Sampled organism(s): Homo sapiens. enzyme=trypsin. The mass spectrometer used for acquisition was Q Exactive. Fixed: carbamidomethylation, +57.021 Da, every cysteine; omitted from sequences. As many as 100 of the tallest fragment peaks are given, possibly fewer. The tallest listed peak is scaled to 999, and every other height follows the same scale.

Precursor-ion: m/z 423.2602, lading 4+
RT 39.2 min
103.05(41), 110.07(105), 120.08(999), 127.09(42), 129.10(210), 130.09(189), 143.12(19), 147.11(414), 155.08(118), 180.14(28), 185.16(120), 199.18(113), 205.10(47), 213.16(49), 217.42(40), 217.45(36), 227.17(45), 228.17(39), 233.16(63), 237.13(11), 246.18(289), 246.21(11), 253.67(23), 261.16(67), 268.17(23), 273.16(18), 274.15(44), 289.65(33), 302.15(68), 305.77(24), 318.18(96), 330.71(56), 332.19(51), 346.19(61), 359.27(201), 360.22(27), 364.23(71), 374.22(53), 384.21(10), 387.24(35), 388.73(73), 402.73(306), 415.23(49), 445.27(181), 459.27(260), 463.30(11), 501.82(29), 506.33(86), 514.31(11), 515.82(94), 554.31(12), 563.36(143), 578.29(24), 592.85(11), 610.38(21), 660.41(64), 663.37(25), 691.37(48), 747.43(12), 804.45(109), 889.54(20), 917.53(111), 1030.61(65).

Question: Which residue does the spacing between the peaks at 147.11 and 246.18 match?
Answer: The step is 99.07; valine (V) has residue mass 99.07 and matches it.

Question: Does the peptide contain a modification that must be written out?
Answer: Negative.

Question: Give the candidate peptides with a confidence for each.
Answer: ILHVFHGLLPGFLVK (confident, 99%)

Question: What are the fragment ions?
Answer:
| m/z | ion |
|---|---|
| 110.07 | imm(H) |
| 120.08 | imm(F) |
| 127.09 | internal-PG-CO |
| 129.10 | y1-H2O |
| 130.09 | y1-NH3 |
| 147.11 | y1 |
| 155.08 | internal-PG |
| 180.14 | y3++ |
| 185.16 | internal-LV-CO |
| 199.18 | a2 |
| 205.10 | internal-GF |
| 213.16 | internal-LV |
| 227.17 | b2 |
| 228.17 | y2-H2O |
| 233.16 | internal-FL-CO |
| 237.13 | internal-HV |
| 246.18 | y2 |
| 253.67 | y4++ |
| 261.16 | internal-FL |
| 268.17 | internal-LPG |
| 302.15 | internal-PGF |
| 318.18 | internal-GFL |
| 330.71 | y6++ |
| 359.27 | y3 |
| 364.23 | b3 |
| 374.22 | b6++ |
| 384.21 | internal-HVF |
| 402.73 | b7++ |
| 415.23 | internal-LPGF |
| 459.27 | b8++ |
| 463.30 | b4 |
| 506.33 | y4 |
| 514.31 | internal-PGFLV |
| 515.82 | b9++ |
| 563.36 | y5 |
| 592.85 | b11++ |
| 660.41 | y6 |
| 747.43 | b6 |
| 804.45 | b7 |
| 889.54 | a8 |
| 917.53 | b8 |
| 1030.61 | b9 |

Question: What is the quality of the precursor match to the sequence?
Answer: The deviation from the calculated m/z of 423.2605 is -0.8 ppm.